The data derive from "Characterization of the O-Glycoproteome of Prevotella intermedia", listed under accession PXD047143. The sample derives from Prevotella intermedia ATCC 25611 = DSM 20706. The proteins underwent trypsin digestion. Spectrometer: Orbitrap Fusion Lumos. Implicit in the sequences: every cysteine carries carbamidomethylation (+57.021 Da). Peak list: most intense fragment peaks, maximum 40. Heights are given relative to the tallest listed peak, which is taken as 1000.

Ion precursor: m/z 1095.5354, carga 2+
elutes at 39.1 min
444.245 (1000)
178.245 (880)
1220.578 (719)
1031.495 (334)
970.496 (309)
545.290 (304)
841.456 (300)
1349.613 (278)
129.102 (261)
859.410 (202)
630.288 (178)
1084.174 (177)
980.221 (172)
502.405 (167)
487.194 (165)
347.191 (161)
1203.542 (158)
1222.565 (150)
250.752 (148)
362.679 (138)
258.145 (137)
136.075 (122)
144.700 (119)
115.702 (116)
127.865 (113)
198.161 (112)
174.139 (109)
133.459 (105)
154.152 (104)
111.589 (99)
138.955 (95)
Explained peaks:
ion	m/z
y3 +AEK	347.191
y4 +P	444.245
y5 +T	545.290
y8 +NAE	859.410
y11 +PTY	1220.578
y12 +E	1349.613
y18^2	1031.495
b7	841.456
b8 +E	970.496
y1-H2O	129.102
y2-H2O	258.145
y11-NH3	1203.542
internal-DWAN	487.194
Y immonium	136.075
Peptide candidates:
  KIDWANIEPTYNAETPAEK, probability 90%
Modified residues: none | Formula: C98H148N24O33 | Theoretical neutral mass: 2189.0641 Da | Precursor error: -3.6 ppm | Bond coverage: 7 of 18 | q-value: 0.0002 | Measured neutral mass: 2189.056 Da | Peptide ends: one end was not made by the enzyme